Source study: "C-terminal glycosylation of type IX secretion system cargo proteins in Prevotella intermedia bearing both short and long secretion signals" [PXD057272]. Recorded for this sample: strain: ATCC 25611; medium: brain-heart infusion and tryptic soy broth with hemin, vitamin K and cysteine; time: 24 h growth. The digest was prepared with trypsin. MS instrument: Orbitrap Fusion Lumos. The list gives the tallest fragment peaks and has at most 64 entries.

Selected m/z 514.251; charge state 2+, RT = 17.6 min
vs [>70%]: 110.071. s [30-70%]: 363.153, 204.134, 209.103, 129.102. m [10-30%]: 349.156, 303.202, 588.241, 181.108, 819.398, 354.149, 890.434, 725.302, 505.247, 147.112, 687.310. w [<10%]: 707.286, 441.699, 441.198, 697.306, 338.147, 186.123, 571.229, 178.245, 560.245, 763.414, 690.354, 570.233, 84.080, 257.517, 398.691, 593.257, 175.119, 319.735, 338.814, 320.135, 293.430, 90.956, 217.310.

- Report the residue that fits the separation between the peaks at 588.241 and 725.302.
  Observed 137.061, residue mass 137.059, matched to histidine (H).

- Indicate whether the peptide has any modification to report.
  No modification to report.

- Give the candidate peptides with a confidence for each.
  HAEYSHVGK
Assignment confidence: very strong

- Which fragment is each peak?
  84.08 is K-NH3 immonium, 110.07 is H immonium, 129.10 is y1-H2O, 147.11 is y1, 181.11 is a2, 186.12 is y2-H2O, 204.13 is y2, 209.10 is b2, 303.20 is y3, 320.14 is b3-H2O, 338.15 is b3, 354.15 is b6-H2O++, 363.15 is b6++, 441.20 is b8++, 441.70 is b8++ iso1, 505.25 is precursor-H2O++, 560.25 is a5, 570.23 is b5-H2O, 588.24 is b5, 690.35 is y6, 697.31 is a6, 707.29 is b6-H2O, 725.30 is b6, 819.40 is y7, 890.43 is y8